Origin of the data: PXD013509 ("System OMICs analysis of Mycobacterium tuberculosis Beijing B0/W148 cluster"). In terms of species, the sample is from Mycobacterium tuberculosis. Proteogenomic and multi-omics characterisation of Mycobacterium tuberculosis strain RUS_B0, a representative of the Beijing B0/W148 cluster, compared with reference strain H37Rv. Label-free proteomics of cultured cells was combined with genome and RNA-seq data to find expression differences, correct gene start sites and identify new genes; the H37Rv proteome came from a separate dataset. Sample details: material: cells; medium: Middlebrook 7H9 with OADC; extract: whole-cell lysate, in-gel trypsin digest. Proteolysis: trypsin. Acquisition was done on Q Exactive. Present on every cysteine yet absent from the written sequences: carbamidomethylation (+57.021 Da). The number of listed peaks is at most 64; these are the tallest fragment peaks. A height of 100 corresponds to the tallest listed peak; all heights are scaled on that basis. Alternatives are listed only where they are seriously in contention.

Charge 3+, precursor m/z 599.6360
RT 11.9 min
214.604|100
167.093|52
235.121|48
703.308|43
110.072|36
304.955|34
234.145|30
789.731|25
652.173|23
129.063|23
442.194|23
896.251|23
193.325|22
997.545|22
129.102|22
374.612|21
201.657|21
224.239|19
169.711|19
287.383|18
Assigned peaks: [(234.145, "y2 +SK"), (997.545, "y10"), (235.121, "b2 +HP"), (703.308, "b8"), (129.102, "y1-H2O"), (442.194, "int PTAGD"), (110.072, "immonium H")]
Likeliest peptide: HPGEPAGGPPPKPTAGDSK (60%)